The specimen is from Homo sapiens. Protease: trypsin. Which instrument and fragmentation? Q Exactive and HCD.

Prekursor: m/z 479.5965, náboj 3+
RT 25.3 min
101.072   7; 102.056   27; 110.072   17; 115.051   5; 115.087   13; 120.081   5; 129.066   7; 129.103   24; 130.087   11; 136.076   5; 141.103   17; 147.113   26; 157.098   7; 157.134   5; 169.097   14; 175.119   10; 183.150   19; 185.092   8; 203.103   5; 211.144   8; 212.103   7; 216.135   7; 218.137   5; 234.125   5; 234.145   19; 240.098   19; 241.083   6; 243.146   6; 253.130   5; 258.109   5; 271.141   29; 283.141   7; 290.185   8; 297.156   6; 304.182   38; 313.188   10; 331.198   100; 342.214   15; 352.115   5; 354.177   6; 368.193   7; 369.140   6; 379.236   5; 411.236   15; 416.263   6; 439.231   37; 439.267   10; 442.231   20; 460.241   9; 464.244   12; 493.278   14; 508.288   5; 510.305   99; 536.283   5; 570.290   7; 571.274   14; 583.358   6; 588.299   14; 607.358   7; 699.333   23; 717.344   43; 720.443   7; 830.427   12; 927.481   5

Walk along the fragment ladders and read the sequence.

The precursor appears at m/z 479.5965 with charge 3+; its neutral mass is 1435.768 Da.

The y-ion series, read from the C-terminus, with a start of 19.018 (water plus a proton):
y1 147.113: +128.095 = K
y2 234.145: +87.032 = S
y3 331.198: +97.053 = P
y4 460.241: +129.043 = E
y5 588.299: +128.058 = Q
y6 717.344: +129.045 = E
y7 830.427: +113.083 = L/I
y8 927.481: +97.054 = P
Difference between MH+ and the last y ion: 509.29 = unidentified residues

b series from the N-terminal end, starting value H+ (1.007):
b? 342.214: +341.207 = unidentified residues
b? 439.267: +97.053 = P
b? 510.305: +71.038 = A
b? 607.358: +97.053 = P
b? 720.443: +113.085 = L/I

Together the steps give <gap 341.207>PAPLEQEPSK, with each open stretch written as its mass. Read L as L or I.

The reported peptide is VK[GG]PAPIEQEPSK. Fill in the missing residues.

VK[GG] weighs 341.206, for the gap of 341.207.
The peptide's calculated mass is 1435.767 Da.

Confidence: almost certain
Peaks accounted for: 101.07: immonium Q; 102.06: immonium E; 129.10: y1-H2O+; 130.09: y1-NH3+; 141.10: internal PA-CO; 147.11: y1+; 157.10: y3-H2O++; 169.10: internal PA; 183.15: internal PI-CO; 185.09: internal PS; 211.14: internal PI; 216.14: y2-H2O+; 234.15: y2+; 240.10: internal EQ-H2O; 258.11: internal EQ; 304.18: b5++; 313.19: y3-H2O+; 331.20: y3+; 342.21: b2+; 379.24: internal PAPI; 411.24: internal K[GG]PA; 439.27: b3+; 442.23: y4-H2O+; 460.24: y4+; 464.24: y8++; 493.28: b4-NH3+; 508.29: internal K[GG]PAP; 510.31: b4+; 570.29: y5-H2O+; 571.27: y5-NH3+; 588.30: y5+; 607.36: b5+; 699.33: y6-H2O+; 717.34: y6+; 720.44: b6+; 830.43: y7+; 927.48: y8+